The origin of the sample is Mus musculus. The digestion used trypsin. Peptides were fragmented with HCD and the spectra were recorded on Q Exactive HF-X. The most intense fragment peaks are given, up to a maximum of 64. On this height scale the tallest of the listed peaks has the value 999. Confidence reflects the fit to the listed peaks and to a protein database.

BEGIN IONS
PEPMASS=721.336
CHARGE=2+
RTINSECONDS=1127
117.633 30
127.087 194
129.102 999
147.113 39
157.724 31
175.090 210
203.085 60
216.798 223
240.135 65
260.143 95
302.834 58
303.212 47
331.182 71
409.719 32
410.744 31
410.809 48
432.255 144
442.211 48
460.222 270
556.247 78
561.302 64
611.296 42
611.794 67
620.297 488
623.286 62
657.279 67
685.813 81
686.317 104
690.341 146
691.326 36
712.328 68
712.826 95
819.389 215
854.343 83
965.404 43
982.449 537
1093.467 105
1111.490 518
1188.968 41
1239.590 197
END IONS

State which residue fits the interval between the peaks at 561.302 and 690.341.
The residue mass of glutamate (E) is 129.043, which matches the gap of 129.039.

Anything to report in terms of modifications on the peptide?
No modifications to list.

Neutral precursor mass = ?
The expression (m/z − 1.00728) × 2 evaluates to 1440.657 Da.

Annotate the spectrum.
* 147.113 = y1
* 303.212 = y2
* 432.255 = y3
* 561.302 = y4
* 690.341 = y5
* 819.389 = y6
* 982.449 = y7
* 1111.490 = y8
* 556.247 = y8^2
* 1239.590 = y9
* 620.297 = y9^2
* 685.813 = y10^2
* 203.085 = b2
* 331.182 = b3
* 460.222 = b4
* 623.286 = b5
* 129.102 = y1-H2O
* 1093.467 = y8-H2O
* 611.296 = y9-H2O^2
* 611.794 = y9-NH3^2
* 442.211 = b4-H2O
* 175.090 = a2
* 712.328 = prec-H2O^2
* 712.826 = prec-NH3^2
* 260.143 = int. MK
* 686.317 = y10^2 iso1

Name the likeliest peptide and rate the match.
AMKEYEEEERK (prob. 0.99)

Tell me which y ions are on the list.
y1, y2, y3, y4, y5, y6, y7, y8, y9 and y10.

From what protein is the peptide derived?
Hsp90 co-chaperone Cdc37 (Cdc37, Q61081), residues 275 to 285.